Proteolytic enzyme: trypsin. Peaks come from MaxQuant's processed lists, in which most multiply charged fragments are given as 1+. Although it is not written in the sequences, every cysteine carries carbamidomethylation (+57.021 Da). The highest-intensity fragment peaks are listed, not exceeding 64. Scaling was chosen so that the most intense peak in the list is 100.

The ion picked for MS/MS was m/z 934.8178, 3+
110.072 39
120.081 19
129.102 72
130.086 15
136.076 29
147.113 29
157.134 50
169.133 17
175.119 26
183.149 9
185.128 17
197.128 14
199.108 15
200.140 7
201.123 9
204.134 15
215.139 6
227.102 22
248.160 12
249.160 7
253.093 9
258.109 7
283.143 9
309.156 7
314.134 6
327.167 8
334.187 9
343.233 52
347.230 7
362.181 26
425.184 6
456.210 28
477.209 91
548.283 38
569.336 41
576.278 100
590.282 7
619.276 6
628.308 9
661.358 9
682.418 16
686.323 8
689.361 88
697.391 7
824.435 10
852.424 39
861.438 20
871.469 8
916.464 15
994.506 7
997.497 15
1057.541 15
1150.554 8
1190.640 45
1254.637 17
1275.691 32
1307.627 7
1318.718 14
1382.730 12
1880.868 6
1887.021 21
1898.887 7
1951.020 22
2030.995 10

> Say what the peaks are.
147.113 is y1; 343.233 is y3; 682.418 is y6; 1254.637 is y11; 1382.730 is y12; 1951.020 is y17; 1057.541 is y18^2; 362.181 is b3; 477.209 is b4; 576.278 is b5; 689.361 is b6; 852.424 is b7; 1307.627 is b11; 129.102 is y1-H2O; 130.086 is y1-NH3; 1190.640 is y11-CH4SO; 1887.021 is y17-CH4SO; 994.506 is b17-H2O^2; 197.128 is a2; 334.187 is a3; 548.283 is a5; 824.435 is a7; 199.108 is int. PT; 227.102 is int. PE; 253.093 is int. HD; 258.109 is int. QE; 309.156 is int. PTQ-H2O; 327.167 is int. PTQ; 456.210 is int. PTQE; 697.391 is int. PTQEIK; 110.072 is imm H; 136.076 is imm Y

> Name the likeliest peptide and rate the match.
1) [-17.0265]-QLHDVLYPTQEIKPVNM[+15.9949]DIPEPVK 99%

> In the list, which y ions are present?
y1, y3, y6, y11, y12, y17 and y18.

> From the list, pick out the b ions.
b3, b4, b5, b6, b7 and b11.